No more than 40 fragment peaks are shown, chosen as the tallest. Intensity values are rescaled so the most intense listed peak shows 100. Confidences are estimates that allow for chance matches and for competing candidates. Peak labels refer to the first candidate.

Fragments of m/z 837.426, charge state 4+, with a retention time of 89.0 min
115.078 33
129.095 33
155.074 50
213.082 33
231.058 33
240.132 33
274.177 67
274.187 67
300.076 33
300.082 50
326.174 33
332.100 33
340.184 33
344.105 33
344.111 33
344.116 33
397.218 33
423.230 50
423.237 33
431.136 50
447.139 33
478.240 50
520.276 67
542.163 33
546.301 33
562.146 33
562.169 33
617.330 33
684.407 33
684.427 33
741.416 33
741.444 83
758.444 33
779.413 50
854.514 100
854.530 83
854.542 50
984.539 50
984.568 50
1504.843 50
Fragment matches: 758.444 [y7]; 984.539 [y9]; 344.111 [b3]; 431.136 [b4]; 741.416 [y7-NH3]; 542.163 [b5-H2O]
Peptide call: (+42.01)-ADDSEDVGPIEVPDAPPPPPPLDPEVIAQAEK (tentative)
Neutral mass: 3345.675 Da

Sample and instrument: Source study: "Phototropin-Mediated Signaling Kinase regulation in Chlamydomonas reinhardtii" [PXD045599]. The sample under study is from Chlamydomonas reinhardtii. The protein sample was treated with trypsin for digestion. The mass spectrometer was TripleTOF 5600.